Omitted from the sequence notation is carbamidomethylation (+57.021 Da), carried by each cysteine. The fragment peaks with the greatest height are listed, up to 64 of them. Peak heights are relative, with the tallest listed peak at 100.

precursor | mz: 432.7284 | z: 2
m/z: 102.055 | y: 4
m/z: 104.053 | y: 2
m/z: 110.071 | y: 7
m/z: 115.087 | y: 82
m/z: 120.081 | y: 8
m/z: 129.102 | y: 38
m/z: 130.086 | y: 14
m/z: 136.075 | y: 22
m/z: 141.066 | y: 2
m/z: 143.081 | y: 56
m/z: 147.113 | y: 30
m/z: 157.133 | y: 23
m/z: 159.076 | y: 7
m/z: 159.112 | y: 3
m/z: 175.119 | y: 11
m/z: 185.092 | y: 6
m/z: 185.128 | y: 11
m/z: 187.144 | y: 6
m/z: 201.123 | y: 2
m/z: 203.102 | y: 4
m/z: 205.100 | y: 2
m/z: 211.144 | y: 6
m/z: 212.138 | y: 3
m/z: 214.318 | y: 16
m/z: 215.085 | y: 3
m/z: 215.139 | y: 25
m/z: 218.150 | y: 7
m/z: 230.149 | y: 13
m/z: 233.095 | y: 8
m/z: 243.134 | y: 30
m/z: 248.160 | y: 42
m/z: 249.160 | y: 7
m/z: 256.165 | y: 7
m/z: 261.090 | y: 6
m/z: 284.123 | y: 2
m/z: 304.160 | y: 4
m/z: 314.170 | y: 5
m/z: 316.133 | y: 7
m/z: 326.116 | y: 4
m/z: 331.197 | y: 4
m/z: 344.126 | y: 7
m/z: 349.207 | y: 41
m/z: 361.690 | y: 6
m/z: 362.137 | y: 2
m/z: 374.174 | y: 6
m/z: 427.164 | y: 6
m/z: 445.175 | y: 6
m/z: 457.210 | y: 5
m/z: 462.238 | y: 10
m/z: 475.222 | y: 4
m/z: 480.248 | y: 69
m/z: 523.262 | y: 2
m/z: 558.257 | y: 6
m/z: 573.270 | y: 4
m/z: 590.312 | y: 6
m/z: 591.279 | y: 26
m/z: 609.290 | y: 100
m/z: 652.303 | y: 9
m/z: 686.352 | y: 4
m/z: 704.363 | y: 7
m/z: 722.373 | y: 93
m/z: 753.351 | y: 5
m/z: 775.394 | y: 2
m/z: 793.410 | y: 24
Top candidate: AALEMTTK
Confidence in the match: almost certain
Modifications: none
Precursor error: -0.0 ppm
Matched intensity: 82%
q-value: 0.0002
Precursor neutral mass: 863.442 Da
Peak identities:
m/z: 102.055 | y: 4 | assignment: Imm-E
m/z: 104.053 | y: 2 | assignment: Imm-M
m/z: 110.071 | y: 7 | assignment: ?
m/z: 115.087 | y: 82 | assignment: a2
m/z: 120.081 | y: 8 | assignment: ?
m/z: 129.102 | y: 38 | assignment: y1-H2O
m/z: 130.086 | y: 14 | assignment: y1-NH3
m/z: 136.075 | y: 22 | assignment: ?
m/z: 141.066 | y: 2 | assignment: ?
m/z: 143.081 | y: 56 | assignment: b2
m/z: 147.113 | y: 30 | assignment: y1
m/z: 157.133 | y: 23 | assignment: internal AL-CO
m/z: 159.076 | y: 7 | assignment: ?
m/z: 159.112 | y: 3 | assignment: ?
m/z: 175.119 | y: 11 | assignment: ?
m/z: 185.092 | y: 6 | assignment: internal TT-H2O
m/z: 185.128 | y: 11 | assignment: internal AL
m/z: 187.144 | y: 6 | assignment: ?
m/z: 201.123 | y: 2 | assignment: ?
m/z: 203.102 | y: 4 | assignment: internal TT
m/z: 205.100 | y: 2 | assignment: internal MT-CO
m/z: 211.144 | y: 6 | assignment: ?
m/z: 212.138 | y: 3 | assignment: ?
m/z: 214.318 | y: 16 | assignment: ?
m/z: 215.085 | y: 3 | assignment: internal MT-H2O
m/z: 215.139 | y: 25 | assignment: internal LE-CO
m/z: 218.150 | y: 7 | assignment: ?
m/z: 230.149 | y: 13 | assignment: y2-H2O
m/z: 233.095 | y: 8 | assignment: internal MT
m/z: 243.134 | y: 30 | assignment: internal LE
m/z: 248.160 | y: 42 | assignment: y2
m/z: 249.160 | y: 7 | assignment: ?
m/z: 256.165 | y: 7 | assignment: b3
m/z: 261.090 | y: 6 | assignment: internal EM
m/z: 284.123 | y: 2 | assignment: ?
m/z: 304.160 | y: 4 | assignment: ?
m/z: 314.170 | y: 5 | assignment: internal ALE
m/z: 316.133 | y: 7 | assignment: ?
m/z: 326.116 | y: 4 | assignment: ?
m/z: 331.197 | y: 4 | assignment: y3-H2O
m/z: 344.126 | y: 7 | assignment: internal EMT-H2O
m/z: 349.207 | y: 41 | assignment: y3
m/z: 361.690 | y: 6 | assignment: y6++
m/z: 362.137 | y: 2 | assignment: internal EMT
m/z: 374.174 | y: 6 | assignment: internal LEM
m/z: 427.164 | y: 6 | assignment: ?
m/z: 445.175 | y: 6 | assignment: ?
m/z: 457.210 | y: 5 | assignment: ?
m/z: 462.238 | y: 10 | assignment: y4-H2O
m/z: 475.222 | y: 4 | assignment: internal LEMT
m/z: 480.248 | y: 69 | assignment: y4
m/z: 523.262 | y: 2 | assignment: ?
m/z: 558.257 | y: 6 | assignment: ?
m/z: 573.270 | y: 4 | assignment: ?
m/z: 590.312 | y: 6 | assignment: ?
m/z: 591.279 | y: 26 | assignment: y5-H2O
m/z: 609.290 | y: 100 | assignment: y5
m/z: 652.303 | y: 9 | assignment: ?
m/z: 686.352 | y: 4 | assignment: ?
m/z: 704.363 | y: 7 | assignment: y6-H2O
m/z: 722.373 | y: 93 | assignment: y6
m/z: 753.351 | y: 5 | assignment: ?
m/z: 775.394 | y: 2 | assignment: y7-H2O
m/z: 793.410 | y: 24 | assignment: y7

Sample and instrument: Sample details: organism: microbial mat metagenome (Epsilon- and Gammaproteobacteria); material: filamentous microbial biofilm; setting: shallow-water marine gas vent, about 3 m depth; extract: total protein, Laemmli buffer and urea, in-gel trypsin digest; method: label-free nanoLC-MS/MS, C18, Q Exactive HF, data-dependent acquisition. Protease: trypsin.